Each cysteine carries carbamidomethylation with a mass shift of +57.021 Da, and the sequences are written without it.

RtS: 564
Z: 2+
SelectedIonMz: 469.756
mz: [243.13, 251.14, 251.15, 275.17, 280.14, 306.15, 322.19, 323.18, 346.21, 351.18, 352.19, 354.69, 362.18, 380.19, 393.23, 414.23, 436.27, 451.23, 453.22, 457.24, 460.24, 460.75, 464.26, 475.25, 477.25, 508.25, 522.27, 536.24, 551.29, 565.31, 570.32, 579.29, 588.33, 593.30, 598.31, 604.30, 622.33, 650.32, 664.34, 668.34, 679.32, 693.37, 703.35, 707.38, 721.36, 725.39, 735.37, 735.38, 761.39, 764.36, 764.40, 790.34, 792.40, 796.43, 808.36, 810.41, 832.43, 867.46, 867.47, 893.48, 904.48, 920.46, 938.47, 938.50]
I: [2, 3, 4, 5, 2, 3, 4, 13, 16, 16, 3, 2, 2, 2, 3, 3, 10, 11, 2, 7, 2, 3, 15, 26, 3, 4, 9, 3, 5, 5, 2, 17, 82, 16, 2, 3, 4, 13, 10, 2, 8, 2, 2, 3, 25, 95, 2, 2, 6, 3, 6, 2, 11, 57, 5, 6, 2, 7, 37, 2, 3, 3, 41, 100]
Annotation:
| m/z | ion |
|---|---|
| 275.17 | y(3) |
| 346.21 | y(4) |
| 475.25 | y(5) |
| 588.33 | y(6) |
| 725.39 | y(7) |
| 796.43 | y(8) |
| 867.47 | y(9) |
| 351.18 | b(4) |
| 464.26 | b(5) |
| 593.30 | b(6) |
| 664.34 | b(7) |
| 721.36 | b(8) |
| 792.40 | b(9) |
| 457.24 | y(5)-H2O |
| 570.32 | y(6)-H2O |
| 707.38 | y(7)-H2O |
| 354.69 | y(7)-NH3++ |
| 703.35 | b(8)-H2O |
| 323.18 | a(4) |
| 436.27 | a(5) |
| 565.31 | a(6) |
| 693.37 | a(8) |
| 764.40 | a(9) |
| 460.75 | prec-H2O++ |
| 938.50 | prec |
| 243.13 | LE internal |
| 251.15 | HL internal |
| 280.14 | AAH internal |
| 322.19 | AHL internal |
| 362.18 | HLE-H2O internal |
| 380.19 | HLE internal |
| 393.23 | AAHL internal |
| 451.23 | AHLE internal |
Candidate sequences:
1. AAAHLEAGAK: 99%
PTMs: none | Monoisotopic mass: 937.4981 Da | Explained intensity: 78% | Cleavages seen: 9 of 9 | Species: Caulobacter vibrioides | Measured neutral mass: 937.497 Da

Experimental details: Biological source: Caulobacter vibrioides NA1000. Experimental condition: strain: NA1000; medium: PYE. Digestion: trypsin. Mass spectrometer used: timsTOF Pro.